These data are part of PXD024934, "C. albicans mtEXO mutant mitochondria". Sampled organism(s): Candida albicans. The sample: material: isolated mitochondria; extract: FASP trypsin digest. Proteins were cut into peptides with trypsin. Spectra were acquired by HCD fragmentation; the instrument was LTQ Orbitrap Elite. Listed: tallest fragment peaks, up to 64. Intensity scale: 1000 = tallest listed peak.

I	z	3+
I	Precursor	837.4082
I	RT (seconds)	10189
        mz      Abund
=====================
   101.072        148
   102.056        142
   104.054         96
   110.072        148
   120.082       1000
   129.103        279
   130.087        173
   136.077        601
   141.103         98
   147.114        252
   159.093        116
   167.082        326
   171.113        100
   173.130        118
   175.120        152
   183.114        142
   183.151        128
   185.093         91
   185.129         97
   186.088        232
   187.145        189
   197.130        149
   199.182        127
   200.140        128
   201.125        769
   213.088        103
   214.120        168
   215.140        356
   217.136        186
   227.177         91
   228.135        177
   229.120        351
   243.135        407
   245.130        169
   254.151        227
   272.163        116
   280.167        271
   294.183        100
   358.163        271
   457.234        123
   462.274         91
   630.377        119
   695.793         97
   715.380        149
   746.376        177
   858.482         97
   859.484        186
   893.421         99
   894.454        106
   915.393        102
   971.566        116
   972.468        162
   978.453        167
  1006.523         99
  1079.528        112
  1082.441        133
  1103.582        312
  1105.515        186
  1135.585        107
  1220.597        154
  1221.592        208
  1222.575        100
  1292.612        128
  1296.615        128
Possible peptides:
1. DIEVVAVNDPFIAPDYAAYMFK plus a sodium ion in place of a proton (+21.982 Da), site not determined	40%
Annotated peaks: 147.114 (y1), 294.183 (y2), 893.421 (y7), 1105.515 (y9), 229.120 (b2), 358.163 (b3), 457.234 (b4), 1221.592 (b11), 129.103 (y1-H2O), 130.087 (y1-NH3), 201.125 (a2), 102.056 (Imm-E), 104.054 (Imm-M), 120.082 (Imm-F), 136.077 (Imm-Y)